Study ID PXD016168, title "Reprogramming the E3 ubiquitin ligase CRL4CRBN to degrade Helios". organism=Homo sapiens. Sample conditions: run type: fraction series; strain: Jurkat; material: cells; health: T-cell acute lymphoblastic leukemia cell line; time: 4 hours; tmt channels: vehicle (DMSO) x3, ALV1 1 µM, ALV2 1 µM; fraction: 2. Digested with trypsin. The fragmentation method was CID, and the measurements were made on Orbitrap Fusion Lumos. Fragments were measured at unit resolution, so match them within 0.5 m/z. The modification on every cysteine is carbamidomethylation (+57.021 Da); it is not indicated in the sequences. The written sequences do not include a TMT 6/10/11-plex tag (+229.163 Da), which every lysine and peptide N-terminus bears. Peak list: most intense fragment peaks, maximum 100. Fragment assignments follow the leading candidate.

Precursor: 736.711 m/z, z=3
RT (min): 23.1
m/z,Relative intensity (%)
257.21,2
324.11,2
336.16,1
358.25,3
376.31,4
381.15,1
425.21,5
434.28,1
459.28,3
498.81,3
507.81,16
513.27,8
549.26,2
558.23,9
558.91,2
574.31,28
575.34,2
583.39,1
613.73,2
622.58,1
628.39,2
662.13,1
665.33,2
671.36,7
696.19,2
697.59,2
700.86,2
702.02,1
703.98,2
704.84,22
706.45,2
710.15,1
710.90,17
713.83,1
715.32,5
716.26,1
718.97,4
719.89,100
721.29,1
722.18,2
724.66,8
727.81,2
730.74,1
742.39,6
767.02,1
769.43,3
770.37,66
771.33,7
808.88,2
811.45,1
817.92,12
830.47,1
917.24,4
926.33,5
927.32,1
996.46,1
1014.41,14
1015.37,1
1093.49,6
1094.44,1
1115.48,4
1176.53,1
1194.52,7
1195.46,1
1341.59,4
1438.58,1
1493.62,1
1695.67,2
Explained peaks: y1+ 376.31; y2+ 513.27; y4+ 715.32; y7+ 1014.41; y7++ 507.81; y8+ 1115.48; y8++ 558.23; y10+ 1341.59; y11++ 719.89; y12++ 769.43; y13++ 817.92; b3+ 574.31; b5+ 770.37; b8+ 1093.49; b9+ 1194.52; b12+ 1493.62; y9-H2O++ 613.73; y11-H2O++ 710.90; a5+ 742.39; b3+ isotope 575.34; y4+ isotope 716.26; b5+ isotope 771.33; y7+ isotope 1015.37; b8+ isotope 1094.44; b9+ isotope 1195.46
Peptide call: TQDPVPPETPSDSDHK
Assignment confidence: 99%
Other candidates: none found
Chemical formula: C89[13C]8H152N22[15N]2O34; From protein: Mediator of RNA polymerase II transcription subunit 19 (MED19, A0JLT2); Position in protein: 184-199; Taxon: Homo sapiens